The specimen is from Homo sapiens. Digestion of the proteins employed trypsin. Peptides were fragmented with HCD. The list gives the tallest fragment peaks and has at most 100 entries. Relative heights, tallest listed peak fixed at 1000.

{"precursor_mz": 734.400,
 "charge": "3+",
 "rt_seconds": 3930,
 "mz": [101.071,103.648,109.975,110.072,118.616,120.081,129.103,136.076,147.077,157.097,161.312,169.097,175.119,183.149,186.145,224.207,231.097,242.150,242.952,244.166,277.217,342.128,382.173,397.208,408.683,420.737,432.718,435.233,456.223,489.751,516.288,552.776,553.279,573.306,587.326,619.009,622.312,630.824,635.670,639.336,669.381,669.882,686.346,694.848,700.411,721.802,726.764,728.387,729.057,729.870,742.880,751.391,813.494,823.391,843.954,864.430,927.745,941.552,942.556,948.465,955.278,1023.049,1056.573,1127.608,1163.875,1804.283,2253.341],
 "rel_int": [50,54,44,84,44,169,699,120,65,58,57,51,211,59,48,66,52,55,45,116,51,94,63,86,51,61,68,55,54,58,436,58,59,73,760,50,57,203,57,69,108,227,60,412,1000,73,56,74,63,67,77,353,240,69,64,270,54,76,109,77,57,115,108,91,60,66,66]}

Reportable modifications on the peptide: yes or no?
No, none to report.

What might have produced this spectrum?
GVGGQEKHAPLADQILAGNAVR
Confidence: 0.99

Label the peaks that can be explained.
y_7 700.411, y_6 587.326, a_2 129.103, y_5 516.288, b_14(2+) 694.848, b_15(2+) 751.391, b_9 864.430, y_8 813.494, y_1 175.119, b_13(2+) 630.824, y_20(2+) 1023.049, y_13(2+) 669.381, y_10 1056.573, y_11 1127.608, int PLAD 397.208, imm H 110.072, b_15-NH3(2+) 742.880, y_9 941.552, parent-H2O(3+) 728.387, b_12(2+) 573.306, b_9(2+) 432.718, b_5-NH3 382.173, b_2 157.097, b_13-NH3(2+) 622.312, int QI 242.150, int AP 169.097, imm Q 101.071

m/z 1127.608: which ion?
The ion observed at m/z 1127.608 is y_11. It represents the last 11 residues (ADQILAGNAVR), charge 1+.